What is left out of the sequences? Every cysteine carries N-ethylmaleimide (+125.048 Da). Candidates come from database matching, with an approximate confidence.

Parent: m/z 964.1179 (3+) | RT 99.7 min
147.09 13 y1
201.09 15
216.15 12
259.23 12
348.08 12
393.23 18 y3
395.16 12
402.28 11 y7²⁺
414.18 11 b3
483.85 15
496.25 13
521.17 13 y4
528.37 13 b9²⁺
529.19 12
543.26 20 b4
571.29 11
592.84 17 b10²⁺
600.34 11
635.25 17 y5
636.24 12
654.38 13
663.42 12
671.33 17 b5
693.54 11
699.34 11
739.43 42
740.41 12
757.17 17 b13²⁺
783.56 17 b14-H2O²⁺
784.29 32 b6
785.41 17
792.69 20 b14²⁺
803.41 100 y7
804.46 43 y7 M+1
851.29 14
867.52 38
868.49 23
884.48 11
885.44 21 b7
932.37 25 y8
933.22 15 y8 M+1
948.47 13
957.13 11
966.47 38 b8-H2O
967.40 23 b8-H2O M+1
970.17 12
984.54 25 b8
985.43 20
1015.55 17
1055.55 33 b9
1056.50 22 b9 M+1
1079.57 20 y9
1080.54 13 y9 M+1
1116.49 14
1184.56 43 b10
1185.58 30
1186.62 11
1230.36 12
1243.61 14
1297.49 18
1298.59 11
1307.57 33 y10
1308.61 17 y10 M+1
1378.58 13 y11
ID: [Acetyl]-AYHEQLTVAEITNACFEPANQM[Oxidation]VK 0.70; none of these 0.30
Neutral mass: 2889.332 Da

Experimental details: Species in the dataset: Homo sapiens and Mus musculus. Recorded for this sample: extract: in-gel tryptic digest. Proteolysis was carried out with trypsin. Acquired on Orbitrap Fusion Lumos with HCD. Fragment masses are of low resolution, good to about 0.5 m/z.